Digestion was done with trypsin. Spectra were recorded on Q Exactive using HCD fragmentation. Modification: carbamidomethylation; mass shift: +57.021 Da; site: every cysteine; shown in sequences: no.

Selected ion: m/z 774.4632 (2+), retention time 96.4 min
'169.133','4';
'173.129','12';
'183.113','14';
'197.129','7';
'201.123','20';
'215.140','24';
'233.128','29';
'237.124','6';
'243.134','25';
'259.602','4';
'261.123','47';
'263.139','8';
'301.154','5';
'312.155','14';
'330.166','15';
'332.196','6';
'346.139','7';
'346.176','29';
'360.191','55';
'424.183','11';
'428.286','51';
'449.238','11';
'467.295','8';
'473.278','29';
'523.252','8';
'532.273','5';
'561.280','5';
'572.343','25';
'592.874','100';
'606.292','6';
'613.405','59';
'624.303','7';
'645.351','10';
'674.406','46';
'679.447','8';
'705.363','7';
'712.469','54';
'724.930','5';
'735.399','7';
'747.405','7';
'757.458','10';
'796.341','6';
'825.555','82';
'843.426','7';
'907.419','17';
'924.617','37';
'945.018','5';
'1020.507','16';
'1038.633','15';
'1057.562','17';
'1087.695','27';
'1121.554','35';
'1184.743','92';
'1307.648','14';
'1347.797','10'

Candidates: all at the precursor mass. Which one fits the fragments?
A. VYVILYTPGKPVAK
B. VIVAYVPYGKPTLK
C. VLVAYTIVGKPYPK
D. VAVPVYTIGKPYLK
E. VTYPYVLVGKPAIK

Best fit: E

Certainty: high
Peak labels:
ion	m/z
y11++	592.874
y11	1184.743
y8	825.555
y6	613.405
internal-PYV	360.191
y7	712.469
y4	428.286
internal-YP	261.123
y12++	674.406
y9	924.617
internal-PYVL	473.278
b3-H2O	346.176
internal-YP-CO	233.128
y10	1087.695
internal-PYVLV	572.343
b2	201.123
b2-H2O	183.113
a2	173.129
y12	1347.797
internal-YV	263.139
internal-YPYV	523.252
b5	624.303
b6-H2O	705.363
b5-H2O	606.292
y13++	724.930
Probable second peptide in the scan: LESVTLDM(ox)LGQAEK, charge 2, m/z 775.39; its peaks: b2 243.134, b3 330.166, y5 532.273, y8 907.419, y9 1020.507, y10 1121.554, y12 1307.648